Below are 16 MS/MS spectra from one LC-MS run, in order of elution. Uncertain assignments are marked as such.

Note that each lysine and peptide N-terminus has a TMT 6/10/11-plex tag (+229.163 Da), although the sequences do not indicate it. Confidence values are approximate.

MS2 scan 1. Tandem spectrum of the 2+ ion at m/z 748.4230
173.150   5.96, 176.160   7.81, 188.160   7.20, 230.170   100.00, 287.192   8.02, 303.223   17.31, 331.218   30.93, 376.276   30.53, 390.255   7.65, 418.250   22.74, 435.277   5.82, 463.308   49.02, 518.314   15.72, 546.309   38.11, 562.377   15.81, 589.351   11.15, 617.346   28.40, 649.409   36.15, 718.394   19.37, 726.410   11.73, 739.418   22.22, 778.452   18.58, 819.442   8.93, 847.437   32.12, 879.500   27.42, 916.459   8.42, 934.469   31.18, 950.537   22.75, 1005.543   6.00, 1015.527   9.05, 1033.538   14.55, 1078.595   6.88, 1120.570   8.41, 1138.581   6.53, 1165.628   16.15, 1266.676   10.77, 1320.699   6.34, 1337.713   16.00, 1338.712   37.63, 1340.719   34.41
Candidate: TSQATESVSK
Match confidence: very strong
Also possible: -
Formula: C57[13C]8H112N14[15N]2O23
Mass error: +1.3 ppm
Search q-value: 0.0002
Residues the ladder does not order: none
Assigned peaks: 230.170 -> tag ion | 303.223 -> a1 | 331.218 -> b1 | 376.276 -> y1 | 390.255 -> a2 | 418.250 -> b2 | 463.308 -> y2 | 518.314 -> a3 | 546.309 -> b3 | 562.377 -> y3 | 589.351 -> a4 | 617.346 -> b4 | 649.409 -> y4 | 718.394 -> b5 | 739.418 -> precursor-H2O++ | 778.452 -> y5 | 819.442 -> a6 | 847.437 -> b6 | 879.500 -> y6 | 916.459 -> b7-H2O | 934.469 -> b7 | 950.537 -> y7 | 1005.543 -> a8 | 1015.527 -> b8-H2O | 1033.538 -> b8 | 1078.595 -> y8 | 1120.570 -> b9 | 1165.628 -> y9

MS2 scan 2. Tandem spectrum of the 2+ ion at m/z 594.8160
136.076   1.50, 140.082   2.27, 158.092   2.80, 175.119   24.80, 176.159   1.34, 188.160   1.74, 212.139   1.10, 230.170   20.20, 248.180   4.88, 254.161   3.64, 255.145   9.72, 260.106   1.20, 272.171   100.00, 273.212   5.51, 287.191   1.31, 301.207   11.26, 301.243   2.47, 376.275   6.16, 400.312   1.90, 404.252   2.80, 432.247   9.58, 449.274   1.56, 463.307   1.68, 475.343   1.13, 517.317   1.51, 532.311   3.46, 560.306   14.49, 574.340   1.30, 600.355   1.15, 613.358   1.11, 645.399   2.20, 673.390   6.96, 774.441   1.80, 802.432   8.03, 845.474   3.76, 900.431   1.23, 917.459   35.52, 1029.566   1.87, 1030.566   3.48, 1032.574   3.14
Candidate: AMQLEDPR
Match confidence: strong
Also possible: -
Formula: C47[13C]4H86N13[15N]O16S
Mass error: +0.3 ppm
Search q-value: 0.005
Residues the ladder does not order: none
Assigned peaks: 158.092 -> y1-NH3 | 175.119 -> y1 | 230.170 -> tag ion | 254.161 -> y2-H2O | 255.145 -> y2-NH3 | 260.106 -> internal MQ | 272.171 -> y2 | 273.212 -> a1 | 301.207 -> b1 | 404.252 -> a2 | 432.247 -> b2 | 532.311 -> a3 | 560.306 -> b3 | 645.399 -> a4 | 673.390 -> b4 | 774.441 -> a5 | 802.432 -> b5 | 900.431 -> b6-NH3 | 917.459 -> b6

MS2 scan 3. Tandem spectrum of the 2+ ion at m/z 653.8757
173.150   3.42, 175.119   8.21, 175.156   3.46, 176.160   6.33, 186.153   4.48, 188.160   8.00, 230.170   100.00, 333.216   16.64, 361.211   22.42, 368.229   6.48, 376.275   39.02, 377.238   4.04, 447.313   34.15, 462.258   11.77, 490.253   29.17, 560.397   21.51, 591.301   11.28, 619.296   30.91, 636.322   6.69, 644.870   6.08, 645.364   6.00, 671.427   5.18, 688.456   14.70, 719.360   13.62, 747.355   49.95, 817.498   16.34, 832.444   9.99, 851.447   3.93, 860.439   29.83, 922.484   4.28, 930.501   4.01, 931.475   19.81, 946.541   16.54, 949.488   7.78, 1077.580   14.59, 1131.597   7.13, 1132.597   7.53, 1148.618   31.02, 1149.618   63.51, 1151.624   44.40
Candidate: MEEQLAK
Match confidence: very strong
Also possible: -
Formula: C51[13C]8H101N11[15N]2O17S
Mass error: +0.0 ppm
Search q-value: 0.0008
Residues the ladder does not order: none
Assigned peaks: 230.170 -> tag ion | 333.216 -> a1 | 361.211 -> b1 | 376.275 -> y1 | 447.313 -> y2 | 462.258 -> a2 | 490.253 -> b2 | 560.397 -> y3 | 591.301 -> a3 | 619.296 -> b3 | 644.870 -> precursor-H2O++ | 645.364 -> precursor-NH3++ | 671.427 -> y4-NH3 | 688.456 -> y4 | 719.360 -> a4 | 747.355 -> b4 | 817.498 -> y5 | 832.444 -> a5 | 860.439 -> b5 | 931.475 -> b6 | 946.541 -> y6

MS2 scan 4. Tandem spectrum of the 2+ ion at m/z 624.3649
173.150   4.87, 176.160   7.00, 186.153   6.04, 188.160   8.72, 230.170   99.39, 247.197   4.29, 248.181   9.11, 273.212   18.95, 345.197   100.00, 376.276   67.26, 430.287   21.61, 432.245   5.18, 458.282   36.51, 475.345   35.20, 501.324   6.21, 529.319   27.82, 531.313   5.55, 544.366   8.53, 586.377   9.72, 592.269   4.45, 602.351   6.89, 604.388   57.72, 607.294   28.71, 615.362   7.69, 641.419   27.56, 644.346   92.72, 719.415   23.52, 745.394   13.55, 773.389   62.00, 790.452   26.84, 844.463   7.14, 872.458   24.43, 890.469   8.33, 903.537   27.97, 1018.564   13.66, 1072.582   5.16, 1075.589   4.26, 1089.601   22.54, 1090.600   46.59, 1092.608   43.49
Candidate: DLADEVK
Match confidence: moderate
Also possible: DLADVEK, very weak
These differ by one swap of neighbours.
Assigned peaks for the first candidate: 230.170 -> tag ion | 345.197 -> b1 | 376.276 -> y1 | 430.287 -> a2 | 458.282 -> b2 | 475.345 -> y2 | 501.324 -> a3 | 529.319 -> b3 | 586.377 -> y3-H2O | 604.388 -> y3 | 615.362 -> precursor-H2O++ | 644.346 -> b4 | 719.415 -> y4 | 745.394 -> a5 | 773.389 -> b5 | 790.452 -> y5 | 844.463 -> a6 | 872.458 -> b6 | 903.537 -> y6

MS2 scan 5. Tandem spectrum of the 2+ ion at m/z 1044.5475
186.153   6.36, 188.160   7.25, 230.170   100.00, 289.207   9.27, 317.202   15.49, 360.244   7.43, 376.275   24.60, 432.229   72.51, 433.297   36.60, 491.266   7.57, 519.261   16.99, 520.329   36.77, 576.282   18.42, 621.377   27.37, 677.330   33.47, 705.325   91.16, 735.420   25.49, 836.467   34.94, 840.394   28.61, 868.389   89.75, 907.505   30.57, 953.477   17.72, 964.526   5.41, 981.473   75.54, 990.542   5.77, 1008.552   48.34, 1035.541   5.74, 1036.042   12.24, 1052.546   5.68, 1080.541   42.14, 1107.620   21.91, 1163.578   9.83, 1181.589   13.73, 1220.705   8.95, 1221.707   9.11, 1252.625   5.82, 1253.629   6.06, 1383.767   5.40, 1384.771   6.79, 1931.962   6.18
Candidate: SDSGEYLVTATNTSGK
Match confidence: very strong
Also possible: -
Formula: C83[13C]8H148N20[15N]2O33
Mass error: +0.8 ppm
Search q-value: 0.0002
Residues the ladder does not order: none
Assigned peaks: 230.170 -> tag ion | 289.207 -> a1 | 317.202 -> b1 | 376.275 -> y1 | 432.229 -> b2 | 433.297 -> y2 | 491.266 -> a3 | 519.261 -> b3 | 520.329 -> y3 | 576.282 -> b4 | 621.377 -> y4 | 677.330 -> a5 | 705.325 -> b5 | 735.420 -> y5 | 836.467 -> y6 | 840.394 -> a6 | 868.389 -> b6 | 907.505 -> y7 | 953.477 -> a7 | 981.473 -> b7 | 990.542 -> y8-H2O | 1008.552 -> y8 | 1035.541 -> precursor-H2O++ | 1036.042 -> precursor-NH3++ | 1052.546 -> a8 | 1080.541 -> b8 | 1107.620 -> y9 | 1163.578 -> b9-H2O | 1181.589 -> b9 | 1220.705 -> y10 | 1221.707 -> y10 isotope | 1252.625 -> b10 | 1253.629 -> b10 isotope | 1383.767 -> y11 | 1384.771 -> y11 isotope

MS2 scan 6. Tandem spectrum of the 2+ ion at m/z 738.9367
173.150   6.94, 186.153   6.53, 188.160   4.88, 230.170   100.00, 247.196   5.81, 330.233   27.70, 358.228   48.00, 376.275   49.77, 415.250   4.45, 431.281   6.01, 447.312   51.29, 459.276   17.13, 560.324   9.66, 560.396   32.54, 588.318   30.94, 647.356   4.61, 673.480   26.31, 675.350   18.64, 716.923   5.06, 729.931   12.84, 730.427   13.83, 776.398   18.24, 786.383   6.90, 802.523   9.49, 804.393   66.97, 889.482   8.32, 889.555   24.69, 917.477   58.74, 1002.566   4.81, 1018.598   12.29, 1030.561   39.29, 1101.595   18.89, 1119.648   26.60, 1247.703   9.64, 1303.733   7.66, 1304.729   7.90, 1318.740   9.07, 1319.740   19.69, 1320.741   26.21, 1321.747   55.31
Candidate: QTESELLAK
Match confidence: very strong
Also possible: -
Formula: C59[13C]8H115N13[15N]2O21
Mass error: -0.9 ppm
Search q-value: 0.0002
Residues the ladder does not order: none
Assigned peaks: 230.170 -> tag ion | 330.233 -> a1 | 358.228 -> b1 | 376.275 -> y1 | 431.281 -> a2 | 447.312 -> y2 | 459.276 -> b2 | 560.324 -> y8++ | 560.396 -> y3 | 588.318 -> b3 | 647.356 -> a4 | 673.480 -> y4 | 675.350 -> b4 | 729.931 -> precursor-H2O++ | 730.427 -> precursor-NH3++ | 776.398 -> a5 | 786.383 -> b5-H2O | 802.523 -> y5 | 804.393 -> b5 | 889.482 -> a6 | 889.555 -> y6 | 917.477 -> b6 | 1002.566 -> a7 | 1018.598 -> y7 | 1030.561 -> b7 | 1101.595 -> b8 | 1119.648 -> y8

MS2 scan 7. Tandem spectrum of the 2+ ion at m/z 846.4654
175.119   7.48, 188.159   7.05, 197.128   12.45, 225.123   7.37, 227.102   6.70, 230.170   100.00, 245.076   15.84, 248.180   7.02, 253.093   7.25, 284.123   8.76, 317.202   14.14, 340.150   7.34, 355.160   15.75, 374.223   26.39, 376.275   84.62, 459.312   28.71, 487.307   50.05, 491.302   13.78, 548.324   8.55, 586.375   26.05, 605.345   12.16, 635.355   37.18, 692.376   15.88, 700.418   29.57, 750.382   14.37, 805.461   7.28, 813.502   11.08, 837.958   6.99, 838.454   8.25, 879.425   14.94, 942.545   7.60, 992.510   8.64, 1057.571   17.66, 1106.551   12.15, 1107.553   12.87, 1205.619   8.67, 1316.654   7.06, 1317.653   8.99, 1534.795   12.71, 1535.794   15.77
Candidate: SGIVNIEDSGDK
Match confidence: very strong
Also possible: -
Formula: C66[13C]8H124N16[15N]2O26
Mass error: +1.1 ppm
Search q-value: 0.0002
Residues the ladder does not order: none
Assigned peaks: 230.170 -> tag ion | 245.076 -> internal ED | 317.202 -> b1 | 374.223 -> b2 | 376.275 -> y1 | 459.312 -> a3 | 487.307 -> b3 | 491.302 -> y2 | 548.324 -> y3 | 586.375 -> b4 | 635.355 -> y4 | 700.418 -> b5 | 750.382 -> y5 | 813.502 -> b6 | 837.958 -> precursor-NH3++ | 838.454 -> precursor-NH3++ isotope | 879.425 -> y6 | 942.545 -> b7 | 992.510 -> y7 | 1057.571 -> b8 | 1106.551 -> y8 | 1107.553 -> y8 isotope | 1205.619 -> y9 | 1316.654 -> b11 | 1317.653 -> b11 isotope

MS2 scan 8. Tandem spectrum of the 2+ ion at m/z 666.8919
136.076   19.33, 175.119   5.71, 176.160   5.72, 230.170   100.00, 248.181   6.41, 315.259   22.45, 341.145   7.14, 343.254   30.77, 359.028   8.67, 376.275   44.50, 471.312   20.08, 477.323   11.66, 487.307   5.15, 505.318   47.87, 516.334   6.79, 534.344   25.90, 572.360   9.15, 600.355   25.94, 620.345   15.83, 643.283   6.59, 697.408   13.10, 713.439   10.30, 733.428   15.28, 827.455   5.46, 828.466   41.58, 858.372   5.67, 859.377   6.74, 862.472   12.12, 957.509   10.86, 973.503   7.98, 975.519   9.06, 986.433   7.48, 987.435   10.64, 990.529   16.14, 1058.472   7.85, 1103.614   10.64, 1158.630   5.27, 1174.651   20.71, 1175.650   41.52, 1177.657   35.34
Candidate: LQELDEK
Match confidence: strong
Also possible: -
Formula: C53[13C]8H103N11[15N]2O19
Mass error: -0.7 ppm
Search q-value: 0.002
Residues the ladder does not order: none
Assigned peaks: 230.170 -> tag ion | 315.259 -> a1 | 343.254 -> b1 | 376.275 -> y1 | 471.312 -> b2 | 487.307 -> y2-H2O | 505.318 -> y2 | 572.360 -> a3 | 600.355 -> b3 | 620.345 -> y3 | 713.439 -> b4 | 733.428 -> y4 | 828.466 -> b5 | 862.472 -> y5 | 957.509 -> b6 | 973.503 -> y6-NH3 | 990.529 -> y6

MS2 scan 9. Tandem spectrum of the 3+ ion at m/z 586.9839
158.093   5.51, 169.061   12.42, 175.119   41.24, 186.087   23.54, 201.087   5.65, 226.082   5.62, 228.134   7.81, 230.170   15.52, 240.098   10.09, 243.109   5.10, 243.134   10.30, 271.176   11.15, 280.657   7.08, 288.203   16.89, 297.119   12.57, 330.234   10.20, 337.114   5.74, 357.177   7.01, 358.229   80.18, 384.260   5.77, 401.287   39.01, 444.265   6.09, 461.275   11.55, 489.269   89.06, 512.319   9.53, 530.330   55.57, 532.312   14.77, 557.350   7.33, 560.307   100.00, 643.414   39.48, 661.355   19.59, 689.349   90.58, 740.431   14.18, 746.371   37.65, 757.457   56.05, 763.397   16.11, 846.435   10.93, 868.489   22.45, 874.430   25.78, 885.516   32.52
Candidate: QMAEGQQNLELIR
Match confidence: very strong
Also possible: -
Formula: C71[13C]4H128N21[15N]O24S
Mass error: +0.1 ppm
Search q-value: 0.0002
Residues the ladder does not order: none
Assigned peaks: 158.093 -> y1-NH3 | 175.119 -> y1 | 186.087 -> internal GQ | 201.087 -> internal AE | 228.134 -> internal NL | 230.170 -> tag ion | 243.109 -> internal QN | 243.134 -> internal LE | 271.176 -> y2-NH3 | 288.203 -> y2 | 330.234 -> a1 | 357.177 -> internal NLE | 358.229 -> b1 | 384.260 -> y3-NH3 | 401.287 -> y3 | 461.275 -> a2 | 489.269 -> b2 | 512.319 -> y4-H2O | 530.330 -> y4 | 532.312 -> a3 | 560.307 -> b3 | 643.414 -> y5 | 661.355 -> a4 | 689.349 -> b4 | 740.431 -> y6-NH3 | 746.371 -> b5 | 757.457 -> y6 | 846.435 -> a6 | 868.489 -> y7-NH3 | 874.430 -> b6 | 885.516 -> y7

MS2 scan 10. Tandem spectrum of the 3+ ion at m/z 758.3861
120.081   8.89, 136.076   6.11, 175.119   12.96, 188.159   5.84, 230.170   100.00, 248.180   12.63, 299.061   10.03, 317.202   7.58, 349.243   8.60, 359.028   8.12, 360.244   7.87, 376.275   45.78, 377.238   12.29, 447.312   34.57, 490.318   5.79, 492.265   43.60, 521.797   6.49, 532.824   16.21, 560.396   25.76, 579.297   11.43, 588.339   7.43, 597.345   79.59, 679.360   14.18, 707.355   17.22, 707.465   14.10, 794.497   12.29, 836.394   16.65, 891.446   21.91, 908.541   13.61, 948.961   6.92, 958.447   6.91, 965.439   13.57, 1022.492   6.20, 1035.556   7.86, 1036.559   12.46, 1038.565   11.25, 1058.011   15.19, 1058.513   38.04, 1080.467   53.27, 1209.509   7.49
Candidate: FDSQEEDERNSFLAK
Match confidence: very strong
Also possible: -
Formula: C93[13C]8H155N23[15N]2O34
Mass error: -0.6 ppm
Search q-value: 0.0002
Residues the ladder does not order: none
Assigned peaks: 120.081 -> immonium F | 230.170 -> tag ion | 349.243 -> a1 | 376.275 -> y1 | 377.238 -> b1 | 447.312 -> y2 | 492.265 -> b2 | 532.824 -> y7++ | 560.396 -> y3 | 579.297 -> b3 | 588.339 -> y8-H2O++ | 597.345 -> y8++ | 679.360 -> a4 | 707.355 -> b4 | 707.465 -> y4 | 794.497 -> y5 | 836.394 -> b5 | 891.446 -> y13++ | 908.541 -> y6 | 948.961 -> y14++ | 965.439 -> b6 | 1080.467 -> b7 | 1209.509 -> b8

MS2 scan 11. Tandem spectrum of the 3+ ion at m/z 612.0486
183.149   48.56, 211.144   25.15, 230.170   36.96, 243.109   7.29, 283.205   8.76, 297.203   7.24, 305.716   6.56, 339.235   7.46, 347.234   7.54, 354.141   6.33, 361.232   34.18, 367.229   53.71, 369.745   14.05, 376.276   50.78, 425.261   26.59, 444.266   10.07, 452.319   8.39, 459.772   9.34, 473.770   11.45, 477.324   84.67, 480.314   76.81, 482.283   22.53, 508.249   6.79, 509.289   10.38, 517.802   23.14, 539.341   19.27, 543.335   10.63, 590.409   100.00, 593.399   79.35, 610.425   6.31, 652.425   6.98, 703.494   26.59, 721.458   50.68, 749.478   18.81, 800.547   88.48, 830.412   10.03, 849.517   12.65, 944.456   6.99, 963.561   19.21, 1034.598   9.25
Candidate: HLLQQNAPILTK
Match confidence: very strong
Also possible: -
Formula: C78[13C]8H146N20[15N]2O21
Mass error: -0.1 ppm
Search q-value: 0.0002
Residues the ladder does not order: none
Assigned peaks: 183.149 -> internal PI-CO | 211.144 -> internal PI | 230.170 -> tag ion | 243.109 -> internal QN | 297.203 -> b3++ | 339.235 -> a1 | 361.232 -> b4++ | 367.229 -> b1 | 376.276 -> y1 | 425.261 -> b5++ | 452.319 -> a2 | 473.770 -> b6-NH3++ | 477.324 -> y2 | 480.314 -> b2 | 482.283 -> b6++ | 509.289 -> b7-NH3++ | 517.802 -> b7++ | 590.409 -> y3 | 593.399 -> b3 | 703.494 -> y4 | 721.458 -> b4 | 800.547 -> y5 | 849.517 -> b5 | 963.561 -> b6 | 1034.598 -> b7

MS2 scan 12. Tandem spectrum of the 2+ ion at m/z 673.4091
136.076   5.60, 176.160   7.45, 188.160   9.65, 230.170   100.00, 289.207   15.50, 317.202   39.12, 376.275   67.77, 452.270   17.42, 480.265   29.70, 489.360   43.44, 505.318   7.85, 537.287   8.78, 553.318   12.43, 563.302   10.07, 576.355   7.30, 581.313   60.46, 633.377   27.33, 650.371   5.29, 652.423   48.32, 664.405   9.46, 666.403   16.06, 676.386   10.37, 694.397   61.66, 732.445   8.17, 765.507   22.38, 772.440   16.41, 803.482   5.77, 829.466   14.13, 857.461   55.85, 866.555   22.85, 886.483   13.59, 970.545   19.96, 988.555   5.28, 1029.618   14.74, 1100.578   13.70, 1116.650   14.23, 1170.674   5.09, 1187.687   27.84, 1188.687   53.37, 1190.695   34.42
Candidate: SYTLYLK
Match confidence: very strong
Also possible: -
Formula: C59[13C]8H106N10[15N]2O16
Mass error: -1.7 ppm
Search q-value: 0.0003
Residues the ladder does not order: none
Assigned peaks: 136.076 -> immonium Y | 230.170 -> tag ion | 289.207 -> a1 | 317.202 -> b1 | 376.275 -> y1 | 452.270 -> a2 | 480.265 -> b2 | 489.360 -> y2 | 553.318 -> a3 | 563.302 -> b3-H2O | 581.313 -> b3 | 652.423 -> y3 | 664.405 -> precursor-H2O++ | 666.403 -> a4 | 676.386 -> b4-H2O | 694.397 -> b4 | 765.507 -> y4 | 829.466 -> a5 | 857.461 -> b5 | 866.555 -> y5 | 970.545 -> b6 | 1029.618 -> y6

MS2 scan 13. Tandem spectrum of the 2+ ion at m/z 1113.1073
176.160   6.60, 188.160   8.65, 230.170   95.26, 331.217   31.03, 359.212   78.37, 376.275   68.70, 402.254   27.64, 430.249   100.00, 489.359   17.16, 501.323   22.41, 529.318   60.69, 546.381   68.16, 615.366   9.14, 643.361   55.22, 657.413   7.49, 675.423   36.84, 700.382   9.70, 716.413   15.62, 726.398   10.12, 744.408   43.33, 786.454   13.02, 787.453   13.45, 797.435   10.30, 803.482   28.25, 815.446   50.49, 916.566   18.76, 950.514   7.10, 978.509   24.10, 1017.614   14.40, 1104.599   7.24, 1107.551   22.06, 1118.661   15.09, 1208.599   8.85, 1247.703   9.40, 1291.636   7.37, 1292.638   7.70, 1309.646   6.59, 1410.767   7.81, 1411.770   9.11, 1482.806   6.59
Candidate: EAVNTAYETTLQEGLK
Match confidence: very strong
Also possible: -
Formula: C92[13C]8H163N21[15N]2O33
Mass error: +0.3 ppm
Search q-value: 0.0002
Residues the ladder does not order: none
Assigned peaks: 230.170 -> tag ion | 331.217 -> a1 | 359.212 -> b1 | 376.275 -> y1 | 402.254 -> a2 | 430.249 -> b2 | 489.359 -> y2 | 501.323 -> a3 | 529.318 -> b3 | 546.381 -> y3 | 615.366 -> a4 | 643.361 -> b4 | 657.413 -> y4-H2O | 675.423 -> y4 | 716.413 -> a5 | 726.398 -> b5-H2O | 744.408 -> b5 | 786.454 -> y5-NH3 | 787.453 -> a6 | 797.435 -> b6-H2O | 803.482 -> y5 | 815.446 -> b6 | 916.566 -> y6 | 950.514 -> a7 | 978.509 -> b7 | 1017.614 -> y7 | 1104.599 -> precursor-NH3++ | 1107.551 -> b8 | 1118.661 -> y8 | 1208.599 -> b9 | 1247.703 -> y9 | 1291.636 -> b10-H2O | 1292.638 -> b10-H2O isotope | 1309.646 -> b10 | 1410.767 -> y10 | 1411.770 -> y10 isotope

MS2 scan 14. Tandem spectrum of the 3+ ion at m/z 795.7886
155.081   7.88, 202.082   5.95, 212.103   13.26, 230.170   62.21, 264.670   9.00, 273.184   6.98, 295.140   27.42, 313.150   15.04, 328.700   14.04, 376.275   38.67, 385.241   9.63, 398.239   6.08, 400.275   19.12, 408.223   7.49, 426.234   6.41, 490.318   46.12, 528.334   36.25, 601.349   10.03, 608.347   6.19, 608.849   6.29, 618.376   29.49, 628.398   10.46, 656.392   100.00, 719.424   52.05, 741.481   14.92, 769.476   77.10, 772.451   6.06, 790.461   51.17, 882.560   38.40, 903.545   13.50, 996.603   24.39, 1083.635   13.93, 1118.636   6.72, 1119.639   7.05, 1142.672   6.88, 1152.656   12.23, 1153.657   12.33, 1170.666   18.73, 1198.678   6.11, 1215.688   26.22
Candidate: GLQQLLNSSPGGTLATQNK
Match confidence: very strong
Also possible: -
Formula: C97[13C]8H179N27[15N]2O33
Mass error: +0.4 ppm
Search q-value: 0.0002
Residues the ladder does not order: G1-L2, G11-T13
Assigned peaks: 155.081 -> internal PG | 202.082 -> internal NS | 212.103 -> internal PGG | 230.170 -> tag ion | 313.150 -> internal PGGT | 376.275 -> y1 | 400.275 -> b2 | 426.234 -> internal PGGTL | 490.318 -> y2 | 528.334 -> b3 | 601.349 -> y3-NH3 | 608.347 -> y10++ | 608.849 -> y10++ isotope | 618.376 -> y3 | 628.398 -> a4 | 656.392 -> b4 | 719.424 -> y4 | 741.481 -> a5 | 769.476 -> b5 | 772.451 -> y5-H2O | 790.461 -> y5 | 882.560 -> b6 | 903.545 -> y6 | 996.603 -> b7 | 1083.635 -> b8 | 1118.636 -> y9 | 1119.639 -> y9 isotope | 1142.672 -> a9 | 1152.656 -> b9-H2O | 1153.657 -> b9-H2O isotope | 1170.666 -> b9 | 1215.688 -> y10

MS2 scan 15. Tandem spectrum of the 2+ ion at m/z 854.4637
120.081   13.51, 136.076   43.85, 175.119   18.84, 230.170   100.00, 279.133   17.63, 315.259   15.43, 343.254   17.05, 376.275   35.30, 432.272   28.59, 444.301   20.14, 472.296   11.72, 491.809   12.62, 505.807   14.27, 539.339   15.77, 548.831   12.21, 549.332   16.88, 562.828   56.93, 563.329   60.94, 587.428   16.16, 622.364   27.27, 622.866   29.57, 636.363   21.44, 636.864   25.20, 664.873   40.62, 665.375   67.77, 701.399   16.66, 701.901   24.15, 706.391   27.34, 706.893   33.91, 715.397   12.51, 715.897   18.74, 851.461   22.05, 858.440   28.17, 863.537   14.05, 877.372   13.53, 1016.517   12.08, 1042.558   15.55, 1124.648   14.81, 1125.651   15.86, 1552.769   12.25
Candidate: IEAAEDIAYQLSR
Match confidence: weak
Also possible: -
Assigned peaks: 136.076 -> immonium Y | 175.119 -> y1 | 230.170 -> tag ion | 315.259 -> a1 | 343.254 -> b1 | 444.301 -> a2 | 472.296 -> b2 | 858.440 -> b6 | 1042.558 -> b8

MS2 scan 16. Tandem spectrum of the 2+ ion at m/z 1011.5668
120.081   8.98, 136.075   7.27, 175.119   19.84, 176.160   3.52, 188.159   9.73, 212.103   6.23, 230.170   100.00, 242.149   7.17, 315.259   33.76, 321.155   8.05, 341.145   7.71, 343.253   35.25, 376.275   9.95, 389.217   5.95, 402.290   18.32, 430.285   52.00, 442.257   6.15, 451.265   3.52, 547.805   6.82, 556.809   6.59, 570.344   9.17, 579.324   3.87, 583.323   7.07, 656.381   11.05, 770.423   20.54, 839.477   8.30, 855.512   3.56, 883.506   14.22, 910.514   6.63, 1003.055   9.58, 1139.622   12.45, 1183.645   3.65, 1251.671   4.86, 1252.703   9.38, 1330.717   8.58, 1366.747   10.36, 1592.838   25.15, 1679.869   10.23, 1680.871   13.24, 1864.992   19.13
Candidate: LSPENLQTAFIQIYR
Match confidence: very strong
Also possible: -
Formula: C90[13C]4H149N22[15N]O26
Mass error: +2.1 ppm
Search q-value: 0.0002
Residues the ladder does not order: P3-E4, Q7-T8, I13-Y14
Assigned peaks: 120.081 -> immonium F | 136.075 -> immonium Y | 175.119 -> y1 | 230.170 -> tag ion | 242.149 -> internal LQ | 315.259 -> a1 | 321.155 -> y2-NH3 | 341.145 -> internal PEN | 343.253 -> b1 | 389.217 -> internal FIQ | 402.290 -> a2 | 430.285 -> b2 | 451.265 -> y3 | 579.324 -> y4 | 656.381 -> b4 | 770.423 -> b5 | 839.477 -> y6 | 855.512 -> a6 | 883.506 -> b6 | 910.514 -> y7 | 1003.055 -> precursor-NH3++ | 1139.622 -> y9 | 1183.645 -> b9 | 1252.703 -> y10 | 1330.717 -> b10 | 1366.747 -> y11 | 1592.838 -> y13 | 1679.869 -> y14 | 1680.871 -> y14 isotope

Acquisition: This one is from Drosophila melanogaster. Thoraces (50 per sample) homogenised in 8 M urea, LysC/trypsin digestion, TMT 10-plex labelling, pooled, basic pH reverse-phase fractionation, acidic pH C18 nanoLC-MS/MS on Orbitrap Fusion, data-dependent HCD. Conditions of this sample: run type: fraction series; strain: w1118; material: thorax (skeletal muscle), male; mixed conditions: age 1 week and 8 weeks; fraction: 10. The sample was digested using trypsin. Acquisition: HCD on Orbitrap Fusion.